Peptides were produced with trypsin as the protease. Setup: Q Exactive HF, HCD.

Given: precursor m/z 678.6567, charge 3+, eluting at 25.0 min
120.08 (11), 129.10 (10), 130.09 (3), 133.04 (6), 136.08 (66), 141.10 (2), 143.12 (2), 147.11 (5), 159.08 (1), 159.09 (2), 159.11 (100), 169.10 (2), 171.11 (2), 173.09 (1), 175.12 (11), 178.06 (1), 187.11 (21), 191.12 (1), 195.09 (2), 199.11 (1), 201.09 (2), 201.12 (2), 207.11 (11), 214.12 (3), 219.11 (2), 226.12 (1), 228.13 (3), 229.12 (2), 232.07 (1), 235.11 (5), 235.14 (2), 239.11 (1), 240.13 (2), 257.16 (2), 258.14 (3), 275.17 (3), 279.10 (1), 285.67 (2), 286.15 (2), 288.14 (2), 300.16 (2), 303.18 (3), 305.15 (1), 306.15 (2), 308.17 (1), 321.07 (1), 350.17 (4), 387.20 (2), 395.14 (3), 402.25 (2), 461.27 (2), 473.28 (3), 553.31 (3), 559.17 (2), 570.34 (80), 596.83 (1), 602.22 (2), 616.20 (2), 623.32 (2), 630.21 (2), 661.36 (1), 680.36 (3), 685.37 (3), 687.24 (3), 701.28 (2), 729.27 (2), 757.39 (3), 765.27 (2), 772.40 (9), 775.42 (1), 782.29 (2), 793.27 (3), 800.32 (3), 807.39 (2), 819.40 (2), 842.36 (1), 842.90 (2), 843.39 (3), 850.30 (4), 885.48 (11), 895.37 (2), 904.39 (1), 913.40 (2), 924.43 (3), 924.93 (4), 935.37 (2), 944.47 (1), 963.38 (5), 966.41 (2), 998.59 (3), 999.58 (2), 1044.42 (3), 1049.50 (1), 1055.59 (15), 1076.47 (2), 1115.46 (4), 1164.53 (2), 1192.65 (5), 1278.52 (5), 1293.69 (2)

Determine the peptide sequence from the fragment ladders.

The precursor ion at m/z 678.6567 carries charge 3+, so its neutral mass is 2032.948 Da.

We read the y series from the C-terminus, starting from water plus a proton (19.018):
y1 175.12: +156.10 = R
y2 303.18: +128.06 = Q
y3 402.25: +99.07 = V
y4 473.28: +71.03 = A
y5 570.34: +97.06 = P
y6 685.37: +115.03 = D
y7 772.40: +87.03 = S
y8 885.48: +113.08 = L/I
y10 1055.59: +170.11 = a gap that fits A + V, or G + L/I (order open)
y11 1192.65: +137.06 = H
y12 1293.69: +101.04 = T
Subtract the last y ion from the whole peptide (MH+): 740.27 = a gap of unknown composition

b ions read from the N-terminal end; the starting point is a proton (1.007):
b2 187.11: +186.10 = a gap that fits S + V (order open)
b3 350.17: +163.06 = Y

Between the cleavages of b 350.17 and y 1293.69, by the precursor mass: 391.10 = a gap of unknown composition

From these steps alone: [gap 186.10]Y[gap 391.10]TH[gap 170.11]LSDPAVQR. Any L could be I.

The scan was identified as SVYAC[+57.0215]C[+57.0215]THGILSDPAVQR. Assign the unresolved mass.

186.10 = SV (calculated 186.100)
391.10 = AC[+57.0215]C[+57.0215] (calculated 391.098)
170.11 = GI (calculated 170.106)
Total: 2032.946 Da calculated, 2032.948 Da from the precursor.

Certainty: firm, 99%
Peaks accounted for: a2 at 159.11; y5 at 570.34; imm Y at 136.08; b2 at 187.11; y10 at 1055.59; y8 at 885.48; y1 at 175.12; internal-YA-28 at 207.11; y7 at 772.40; imm C(cam) at 133.04; y11 at 1192.65; internal-YA at 235.11; b3 at 350.17; y16^2 isotope at 924.93; y2 at 303.18; y5-17 at 553.31; internal-YAC[+57.0215] at 395.14; y6 at 685.37; y4 at 473.28; internal-VQ at 228.13; y16^2 at 924.43; y3 at 402.25; y15^2 at 842.90; internal-LS at 201.12; y14^2 at 807.39; y2-17 at 286.15; y12 at 1293.69; b2-18 at 169.10; y5^2 at 285.67; internal-GI at 171.11; internal-C[+57.0215]C[+57.0215]TH at 559.17; internal-GI-28 at 143.12; internal-HG at 195.09; internal-AC[+57.0215] at 232.07; internal-C[+57.0215]C[+57.0215] at 321.07; y11^2 at 596.83; internal-HGI at 308.17; internal-TH at 239.11